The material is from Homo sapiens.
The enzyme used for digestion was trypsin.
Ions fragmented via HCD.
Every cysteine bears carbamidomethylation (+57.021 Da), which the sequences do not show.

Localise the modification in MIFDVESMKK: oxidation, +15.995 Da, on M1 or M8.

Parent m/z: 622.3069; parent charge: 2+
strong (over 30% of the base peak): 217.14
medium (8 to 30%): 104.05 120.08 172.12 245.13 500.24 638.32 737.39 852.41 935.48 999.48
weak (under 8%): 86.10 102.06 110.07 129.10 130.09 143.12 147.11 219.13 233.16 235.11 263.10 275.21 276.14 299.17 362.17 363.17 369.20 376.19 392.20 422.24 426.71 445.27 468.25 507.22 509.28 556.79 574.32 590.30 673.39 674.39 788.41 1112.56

M8 is the modified position, so the peptide reads MIFDVESM(ox)KK. The assignment to M8 agrees with b2 at 245.13, y8^2+ at 500.24 and y8 at 999.48, while the assignment to M1 does not.

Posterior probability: 99%
Labelled peaks: immonium L/I = 86.10, immonium E = 102.06, immonium M = 104.05, immonium F = 120.08, y1-H2O = 129.10, y1-NH3 = 130.09, y1 = 147.11, a2 = 217.14, internal FD-CO = 235.11, b2 = 245.13, internal FD = 263.10, y2 = 275.21, internal M(ox)K = 276.14, internal FDV = 362.17, internal SM(ox)K = 363.17, y6^2+ = 369.20, internal IFD = 376.19, b3 = 392.20, y3 = 422.24, y7^2+ = 426.71, y4-CH4SO = 445.27, y8-CH4SO^2+ = 468.25, y8^2+ = 500.24, b4 = 507.22, y4 = 509.28, y9^2+ = 556.79, y5-CH4SO = 574.32, p-CH4SO^2+ = 590.30, y5 = 638.32, y6-CH4SO = 673.39, y6 = 737.39, y7-CH4SO = 788.41, y7 = 852.41, y8-CH4SO = 935.48, y8 = 999.48, y9 = 1112.56